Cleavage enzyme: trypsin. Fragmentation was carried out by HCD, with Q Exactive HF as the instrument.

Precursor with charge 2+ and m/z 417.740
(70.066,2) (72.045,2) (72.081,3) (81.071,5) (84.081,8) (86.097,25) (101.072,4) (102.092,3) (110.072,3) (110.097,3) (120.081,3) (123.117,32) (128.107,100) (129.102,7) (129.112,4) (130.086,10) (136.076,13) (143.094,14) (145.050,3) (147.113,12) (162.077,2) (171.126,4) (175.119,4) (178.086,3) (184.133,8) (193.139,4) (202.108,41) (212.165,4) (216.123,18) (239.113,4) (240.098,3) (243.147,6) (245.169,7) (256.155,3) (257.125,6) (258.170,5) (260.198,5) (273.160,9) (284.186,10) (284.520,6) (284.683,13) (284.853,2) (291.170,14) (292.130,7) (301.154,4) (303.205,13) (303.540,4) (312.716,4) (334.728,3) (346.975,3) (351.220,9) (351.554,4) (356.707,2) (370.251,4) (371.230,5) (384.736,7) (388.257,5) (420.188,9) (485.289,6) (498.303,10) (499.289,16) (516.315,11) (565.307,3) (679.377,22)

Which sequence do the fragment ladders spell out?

For precursor m/z 417.740 and charge 2+: neutral mass 833.465 Da.

Here is the y series, read from the C-terminus and starting from water plus a proton (19.018):
y1 147.113: +128.095 = K
y2 260.198: +113.085 = L/I
y3 388.257: +128.059 = Q
y(n) 516.315: +128.058 = a gap that could be Q, or A + G
y(n) 679.377: +163.062 = Y
Last y ion to MH+: 155.10 = L/I with the terminal +42.01

The steps fix [+42.0106]-LY[128.058]QLK, where a mass stands for residues that they leave open. Mass does not tell L from I, so L stands for either.

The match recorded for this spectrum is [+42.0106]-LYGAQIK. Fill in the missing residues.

GA weighs 128.059, for the gap of 128.058.
Total: 833.465 Da calculated, 833.465 Da from the precursor.

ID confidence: very likely
Assignments:
* 147.113 = y1
* 260.198 = y2
* 388.257 = y3
* 516.315 = y5
* 679.377 = y6
* 129.102 = y1-H2O
* 130.086 = y1-NH3
* 371.230 = y3-NH3
* 499.289 = y5-NH3
* 301.154 = b2-H2O
* 128.107 = a1
* 291.170 = a2
* 257.125 = int(GAQ)
* 292.130 = int(YGA)
* 420.188 = int(YGAQ)
* 84.081 = Imm-K-NH3
* 86.097 = Imm-L/I
* 101.072 = Imm-Q
* 136.076 = Imm-Y
* 129.112 = a1 iso1